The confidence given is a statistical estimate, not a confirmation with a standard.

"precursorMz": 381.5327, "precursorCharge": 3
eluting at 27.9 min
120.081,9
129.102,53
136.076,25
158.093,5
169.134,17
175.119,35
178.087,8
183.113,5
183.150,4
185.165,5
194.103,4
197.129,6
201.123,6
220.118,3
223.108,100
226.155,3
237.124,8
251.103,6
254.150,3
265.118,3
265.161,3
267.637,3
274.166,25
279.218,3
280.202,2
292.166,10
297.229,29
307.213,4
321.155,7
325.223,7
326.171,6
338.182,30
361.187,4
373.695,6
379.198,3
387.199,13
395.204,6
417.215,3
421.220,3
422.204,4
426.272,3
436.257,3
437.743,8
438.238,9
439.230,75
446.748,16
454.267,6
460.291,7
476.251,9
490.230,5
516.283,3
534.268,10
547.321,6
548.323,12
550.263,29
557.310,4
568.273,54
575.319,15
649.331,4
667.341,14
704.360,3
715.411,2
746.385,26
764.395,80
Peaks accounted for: 136.076 Imm-Y, 158.093 y1-NH3, 169.134 internal PV-CO, 175.119 y1, 197.129 internal PV, 220.118 y3++, 223.108 a2, 226.155 internal KP, 237.124 internal TY-CO, 251.103 b2, 265.118 internal TY, 292.166 internal YK, 321.155 y2-NH3, 325.223 internal KPV, 326.171 internal PVE, 338.182 y2, 361.187 b3-H2O, 373.695 y6-H2O++, 379.198 b3, 421.220 y3-H2O, 422.204 y3-NH3, 437.743 y7-H2O++, 438.238 y7-NH3++, 439.230 y3, 446.748 y7++, 454.267 internal KPVE, 476.251 b4, 547.321 a5, 550.263 y4-H2O, 557.310 b5-H2O, 568.273 y4, 575.319 b5, 649.331 y5-H2O, 667.341 y5, 704.360 b6, 746.385 y6-H2O, 764.395 y6
ID: SYKPVETYR - confident
Bonds covered: 7 of 8
Protein: Pyruvic-ferredoxin oxidoreductase, alpha subunit (porA, A0A916P4A3)
Taxon: Dehalococcoides mccartyi
Observed mass: 1141.576 Da

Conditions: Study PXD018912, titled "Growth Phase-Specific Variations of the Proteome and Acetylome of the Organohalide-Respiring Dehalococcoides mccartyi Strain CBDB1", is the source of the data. The sample was prepared from Dehalococcoides mccartyi CBDB1. Urea lysis with freeze/thaw and sonication, DTT/IAA, trypsin digestion, C18 desalting; acetyl-lysine peptides enriched with PTMScan antibody beads; nanoLC C18 100 min gradient, Orbitrap Fusion or Q Exactive HF, HCD data-dependent acquisition. Sample details: strain: CBDB1; material: cells; medium: carbonate-buffered synthetic medium with acetate, hydrogen and 1,2,3-trichlorobenzene. Digest: trypsin.